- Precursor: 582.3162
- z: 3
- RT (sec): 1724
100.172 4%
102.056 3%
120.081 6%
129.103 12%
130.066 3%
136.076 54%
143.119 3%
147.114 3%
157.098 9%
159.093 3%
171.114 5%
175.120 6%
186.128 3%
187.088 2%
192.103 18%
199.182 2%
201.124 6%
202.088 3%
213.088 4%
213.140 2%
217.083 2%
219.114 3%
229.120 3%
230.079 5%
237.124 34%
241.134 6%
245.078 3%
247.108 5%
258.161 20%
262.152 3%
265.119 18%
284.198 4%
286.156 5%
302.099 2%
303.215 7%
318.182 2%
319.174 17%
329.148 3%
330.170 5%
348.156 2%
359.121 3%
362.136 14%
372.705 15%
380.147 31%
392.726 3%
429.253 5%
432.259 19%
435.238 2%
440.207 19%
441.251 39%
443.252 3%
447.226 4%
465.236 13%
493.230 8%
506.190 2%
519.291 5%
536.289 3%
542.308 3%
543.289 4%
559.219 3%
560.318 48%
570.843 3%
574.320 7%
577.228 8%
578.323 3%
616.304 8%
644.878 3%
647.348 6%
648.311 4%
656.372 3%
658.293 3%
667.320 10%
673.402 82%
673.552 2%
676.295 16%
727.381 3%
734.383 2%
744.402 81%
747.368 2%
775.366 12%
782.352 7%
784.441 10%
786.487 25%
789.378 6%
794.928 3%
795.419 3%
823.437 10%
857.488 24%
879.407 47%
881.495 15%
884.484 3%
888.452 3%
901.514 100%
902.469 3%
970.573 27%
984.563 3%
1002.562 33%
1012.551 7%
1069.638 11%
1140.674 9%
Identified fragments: y1 +K at 147.114; y2 +R at 303.215; y4 +TD at 519.291; y5 +Q at 647.348; y6 +P at 744.402; y6^2+ at 372.705; y7 +L at 857.488; y7^2+ at 429.253; y8 +I at 970.573; y9 +V at 1069.638; y10 +A at 1140.674; y10^2+ at 570.843; y14^2+ at 794.928; y15^2+ +G at 823.437; b2 +VG at 157.098; b4 +GD at 329.148; b7 +EFA at 676.295; b8 +V at 775.366; b9 +I at 888.452; y6-NH3 at 727.381; b7-H2O at 658.293; a2 at 129.103; a8 at 747.368; internal-GGD at 230.079; internal-AVI at 284.198; internal-GDE at 302.099; internal-FAV at 318.182; internal-EFA at 348.156; internal-GGDE at 359.121; internal-EFAV at 447.226; Imm-E at 102.056; Imm-F at 120.081
Possible sequences: {"VGGDEFAVILPQTDRK": "99%"}
Modified residues: none | Monoisotopic mass: 1743.9155 Da | Error: +6.4 ppm | Explained intensity: 26% | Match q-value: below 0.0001 | Protein: PAS domain S-box-containing protein/diguanylate cyclase (GGDEF) domain-containing protein (SAMN02745219_03390, A0A1M6MBR5) | Order not fixed by the main ion series: G3-D4, E5-F6, T13-D14

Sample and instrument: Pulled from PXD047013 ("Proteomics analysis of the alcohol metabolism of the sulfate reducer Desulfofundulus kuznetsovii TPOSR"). Origin (species): Desulfofundulus sp. TPOSR. Sample conditions: strain: TPOSR (DSM 110707); genome: GCF_011393055.1; material: cells; treatment: lactate (20 mM) as electron donor; time: mid-exponential phase. Proteins were subjected to digestion with trypsin. How were the spectra acquired? On Orbitrap Exploris 480, using HCD.